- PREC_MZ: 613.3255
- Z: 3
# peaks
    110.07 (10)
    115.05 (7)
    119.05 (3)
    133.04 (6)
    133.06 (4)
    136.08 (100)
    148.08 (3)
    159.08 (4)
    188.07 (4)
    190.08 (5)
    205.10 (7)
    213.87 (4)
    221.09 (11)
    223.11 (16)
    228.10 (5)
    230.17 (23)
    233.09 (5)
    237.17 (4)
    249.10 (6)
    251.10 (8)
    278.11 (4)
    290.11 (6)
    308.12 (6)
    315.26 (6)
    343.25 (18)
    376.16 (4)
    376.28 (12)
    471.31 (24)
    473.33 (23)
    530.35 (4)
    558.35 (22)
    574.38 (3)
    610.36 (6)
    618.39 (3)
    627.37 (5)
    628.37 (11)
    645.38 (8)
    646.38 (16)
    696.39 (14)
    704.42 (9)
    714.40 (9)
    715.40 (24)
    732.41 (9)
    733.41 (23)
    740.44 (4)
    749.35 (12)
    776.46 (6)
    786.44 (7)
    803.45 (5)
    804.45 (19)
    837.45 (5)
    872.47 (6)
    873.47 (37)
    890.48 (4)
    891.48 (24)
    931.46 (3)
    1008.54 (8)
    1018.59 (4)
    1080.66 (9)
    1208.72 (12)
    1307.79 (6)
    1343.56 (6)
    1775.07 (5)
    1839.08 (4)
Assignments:
y1 376.28
y2 473.33
y2++ 237.17
y3 574.38
b5 749.35
imm C(cam) 133.04
tag ion 230.17
Ranked matches:
* [+229.1629]-SSESELC[+57.0215]IETPK[+229.1629] - 90%
PTMs: a TMT 6/10/11-plex tag on the N-terminus, carbamidomethylation on C7 and a TMT 6/10/11-plex tag on K12 | Chemical formula: C72[13C]8H134N16[15N]2O28S | Calculated monoisotopic mass: 1836.9545 Da | Precursor error: +0.1 ppm | Bond coverage: 4 of 11 | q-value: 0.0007 | Protein: E3 ubiquitin-protein ligase HUWE1 (HUWE1, Q7Z6Z7) | Species: Homo sapiens | Order not fixed by the main ion series: S1-E5, L6-E9

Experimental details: The sample was prepared from Homo sapiens. The sample: material: esophageal biopsy; multiplexed: Barrett's esophagus, paired adjacent normal and non-Barrett's control biopsies. The enzyme used for digestion was trypsin. Instrument used: Q Exactive HF-X. Fragments with a clear isotope pattern were recalculated as singly charged ions.